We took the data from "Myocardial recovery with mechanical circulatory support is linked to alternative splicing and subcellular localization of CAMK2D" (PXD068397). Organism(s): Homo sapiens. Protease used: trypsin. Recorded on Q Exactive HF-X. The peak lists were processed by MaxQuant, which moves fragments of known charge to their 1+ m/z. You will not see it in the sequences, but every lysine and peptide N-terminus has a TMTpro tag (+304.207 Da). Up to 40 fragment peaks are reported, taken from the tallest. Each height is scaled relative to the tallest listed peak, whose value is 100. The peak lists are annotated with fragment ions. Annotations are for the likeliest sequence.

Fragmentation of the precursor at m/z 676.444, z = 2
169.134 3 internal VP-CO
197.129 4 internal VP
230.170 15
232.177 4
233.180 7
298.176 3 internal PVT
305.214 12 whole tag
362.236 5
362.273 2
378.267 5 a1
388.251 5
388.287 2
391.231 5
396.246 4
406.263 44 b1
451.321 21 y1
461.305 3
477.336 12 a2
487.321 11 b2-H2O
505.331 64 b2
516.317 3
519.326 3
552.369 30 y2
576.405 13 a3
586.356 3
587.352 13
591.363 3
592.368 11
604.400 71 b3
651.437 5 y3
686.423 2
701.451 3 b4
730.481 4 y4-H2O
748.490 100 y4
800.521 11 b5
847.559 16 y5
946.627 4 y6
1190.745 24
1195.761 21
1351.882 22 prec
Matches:
1. TVVPVTK (0.99)
Modified residues: only the fixed ones; Theoretical neutral mass: 1350.8732 Da; Neutral mass: 1350.873 Da; Order not fixed by the main ion series: none